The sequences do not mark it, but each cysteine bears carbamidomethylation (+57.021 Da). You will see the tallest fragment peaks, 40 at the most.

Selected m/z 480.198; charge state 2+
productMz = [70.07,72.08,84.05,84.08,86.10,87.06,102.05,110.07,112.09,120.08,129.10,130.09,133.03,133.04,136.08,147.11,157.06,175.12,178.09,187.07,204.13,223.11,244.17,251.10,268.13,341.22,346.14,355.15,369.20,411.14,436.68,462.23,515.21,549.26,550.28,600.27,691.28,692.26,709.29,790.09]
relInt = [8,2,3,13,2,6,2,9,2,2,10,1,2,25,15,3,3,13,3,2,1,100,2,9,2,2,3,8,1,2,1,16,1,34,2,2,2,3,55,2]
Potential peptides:
  SYCSGTER (prob. 99%)
PTMs: only the fixed ones | Molecular formula: C37H58N12O16S | Calculated mass: 958.3814 Da | Share of listed intensity explained: 78% | Bond coverage: 5 of 7 | Neutral mass: 958.381 Da | Residues the ladder does not order: G5-E7
Peak annotations: 175.12 y1, 462.23 y4, 549.26 y5, 709.29 y6, 355.15 y6++, 436.68 y7++, 251.10 b2, 411.14 b3, 691.28 y6-H2O, 692.26 y6-NH3, 346.14 y6-H2O++, 223.11 a2, 84.05 imm(E-H2O), 102.05 imm(E), 112.09 imm(R-NH3), 133.04 imm(C(cam)), 136.08 imm(Y)

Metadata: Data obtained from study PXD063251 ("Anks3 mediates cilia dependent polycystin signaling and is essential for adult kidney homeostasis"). Species of origin: Mus musculus. Sample details: strain: Pkd1 flox/flox; Pax8rtTA; TetOCre; material: primary kidney cell culture; extract: anti-Anks3 immunoprecipitate, 75 kDa gel band. Proteins were cut into peptides with trypsin. Tandem mass spectra were obtained on Q Exactive Plus.